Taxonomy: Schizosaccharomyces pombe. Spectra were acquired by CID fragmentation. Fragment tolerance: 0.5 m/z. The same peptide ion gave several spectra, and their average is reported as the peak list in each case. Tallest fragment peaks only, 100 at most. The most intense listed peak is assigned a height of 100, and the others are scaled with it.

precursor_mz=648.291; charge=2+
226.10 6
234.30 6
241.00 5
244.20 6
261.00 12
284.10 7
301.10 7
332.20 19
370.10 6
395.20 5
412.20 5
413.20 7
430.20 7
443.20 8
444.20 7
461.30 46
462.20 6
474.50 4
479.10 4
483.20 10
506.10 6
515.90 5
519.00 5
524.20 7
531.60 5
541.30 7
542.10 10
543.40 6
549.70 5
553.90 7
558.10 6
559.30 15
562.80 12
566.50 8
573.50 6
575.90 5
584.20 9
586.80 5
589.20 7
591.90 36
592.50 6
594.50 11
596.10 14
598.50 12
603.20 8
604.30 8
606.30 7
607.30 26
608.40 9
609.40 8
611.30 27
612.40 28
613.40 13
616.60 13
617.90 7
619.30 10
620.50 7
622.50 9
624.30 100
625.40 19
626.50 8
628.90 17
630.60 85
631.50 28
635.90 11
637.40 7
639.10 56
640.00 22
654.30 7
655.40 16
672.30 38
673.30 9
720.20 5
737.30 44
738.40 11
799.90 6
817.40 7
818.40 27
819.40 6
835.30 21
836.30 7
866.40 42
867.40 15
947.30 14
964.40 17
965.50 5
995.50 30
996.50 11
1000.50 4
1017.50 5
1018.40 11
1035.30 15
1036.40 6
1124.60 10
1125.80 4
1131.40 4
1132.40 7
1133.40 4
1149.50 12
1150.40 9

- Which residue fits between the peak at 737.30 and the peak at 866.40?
  Observed 129.10, residue mass 129.04, matched to glutamate (E).

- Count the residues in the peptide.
  11 residues in total.

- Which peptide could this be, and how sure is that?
  GNEEEIYEANK
Match probability: 99%
Also possible: none close

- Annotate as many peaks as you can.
  332.20: y3; 461.30: y4; 624.30: y5; 737.30: y6; 866.40: y7; 995.50: y8; 1124.60: y9; 562.80: y9++; 301.10: b3; 430.20: b4; 559.30: b5; 672.30: b6; 835.30: b7; 964.40: b8; 1035.30: b9; 1149.50: b10; 244.20: y2-NH3; 443.20: y4-H2O; 606.30: y5-H2O; 607.30: y5-NH3; 284.10: b3-NH3; 412.20: b4-H2O; 413.20: b4-NH3; 542.10: b5-NH3; 654.30: b6-H2O; 817.40: b7-H2O; 818.40: b7-NH3; 947.30: b8-NH3; 1017.50: b9-H2O; 1018.40: b9-NH3; 1131.40: b10-H2O; 1132.40: b10-NH3; 639.10: prec-H2O++; 462.20: y4 isotope; 608.40: y5-NH3 isotope; 625.40: y5 isotope; 673.30: b6 isotope; 738.40: y6 isotope; 819.40: b7-NH3 isotope; 836.30: b7 isotope; 867.40: y7 isotope; 965.50: b8 isotope; 996.50: y8 isotope; 1036.40: b9 isotope; 1133.40: b10-NH3 isotope; 1150.40: b10 isotope

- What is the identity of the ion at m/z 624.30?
  The identity of the m/z 624.30 peak is y5: the last 5 residues (YEANK), charge 1+.

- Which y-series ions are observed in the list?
  y3, y4, y5, y6, y7, y8 and y9.